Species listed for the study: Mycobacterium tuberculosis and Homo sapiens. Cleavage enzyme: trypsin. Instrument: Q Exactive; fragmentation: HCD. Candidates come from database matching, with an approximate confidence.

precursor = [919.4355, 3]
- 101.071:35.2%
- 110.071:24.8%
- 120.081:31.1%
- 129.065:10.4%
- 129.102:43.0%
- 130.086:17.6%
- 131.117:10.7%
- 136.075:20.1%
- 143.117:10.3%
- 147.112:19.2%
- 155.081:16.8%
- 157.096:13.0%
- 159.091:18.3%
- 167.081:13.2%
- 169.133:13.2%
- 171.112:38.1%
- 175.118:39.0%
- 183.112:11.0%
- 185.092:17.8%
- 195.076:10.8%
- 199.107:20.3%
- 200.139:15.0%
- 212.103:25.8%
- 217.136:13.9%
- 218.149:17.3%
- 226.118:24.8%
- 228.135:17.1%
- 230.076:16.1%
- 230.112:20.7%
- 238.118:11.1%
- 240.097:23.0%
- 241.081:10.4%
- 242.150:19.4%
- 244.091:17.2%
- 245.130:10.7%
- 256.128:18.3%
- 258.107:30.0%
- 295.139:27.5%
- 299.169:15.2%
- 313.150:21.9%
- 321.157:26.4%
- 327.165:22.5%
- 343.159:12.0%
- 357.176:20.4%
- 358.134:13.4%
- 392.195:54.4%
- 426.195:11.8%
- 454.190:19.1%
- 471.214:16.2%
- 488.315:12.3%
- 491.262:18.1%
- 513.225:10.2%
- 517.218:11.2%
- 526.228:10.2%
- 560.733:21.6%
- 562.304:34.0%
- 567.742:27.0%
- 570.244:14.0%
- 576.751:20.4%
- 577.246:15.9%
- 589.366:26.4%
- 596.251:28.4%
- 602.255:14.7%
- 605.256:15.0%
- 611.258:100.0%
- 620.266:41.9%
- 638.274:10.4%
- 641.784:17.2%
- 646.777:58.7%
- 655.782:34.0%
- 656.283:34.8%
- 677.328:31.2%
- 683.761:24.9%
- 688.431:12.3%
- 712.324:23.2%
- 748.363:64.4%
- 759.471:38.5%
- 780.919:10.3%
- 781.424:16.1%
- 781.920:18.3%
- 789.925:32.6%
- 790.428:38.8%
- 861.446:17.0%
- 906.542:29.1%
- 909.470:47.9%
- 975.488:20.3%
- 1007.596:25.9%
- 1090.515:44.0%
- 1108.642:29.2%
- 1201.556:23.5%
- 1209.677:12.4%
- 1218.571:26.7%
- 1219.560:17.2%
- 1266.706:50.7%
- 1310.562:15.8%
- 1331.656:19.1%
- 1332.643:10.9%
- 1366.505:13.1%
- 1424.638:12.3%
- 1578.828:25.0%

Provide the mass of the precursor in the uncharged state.
2755.285 Da, where the mass equals 3 times (m/z − 1.00728).

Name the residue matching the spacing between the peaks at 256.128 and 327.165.
A difference of 71.037 is observed; it matches alanine (A), residue mass 71.037.

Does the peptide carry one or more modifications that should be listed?
Modifications to report: none.

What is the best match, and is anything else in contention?
TPGAVNACHLSCSALLQDNIADAVACAK - high, 90%

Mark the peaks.
147.112,y1+
218.149,y2+
321.157,y3+
392.195,y4+
491.262,y5+
562.304,y6+
677.328,y7+
748.363,y8+
861.446,y9+
975.488,y10+
1090.515,y11+
1218.571,y12+
1331.656,y13+
199.107,b2+
256.128,b3+
327.165,b4+
426.195,b9++
129.102,y1-H2O+
130.086,y1-NH3+
200.139,y2-H2O+
1201.556,y12-NH3+
238.118,b3-H2O+
171.112,a2+
228.135,a3+
299.169,a4+
226.118,PGA internal
242.150,AVA internal
343.159,DNI internal
357.176,LQD internal
358.134,QDN internal
471.214,LQDN internal
101.071,imm(Q)
110.071,imm(H)
Likely co-fragmented peptide: QEPSQGTTTFAVTSILR [z=2] - y1+ 175.118, b2+ 258.107, y4+ 488.315, y5+ 589.366, y6+ 688.431, y7+ 759.471, y8+ 906.542, y11+ 1209.677, y12+ 1266.706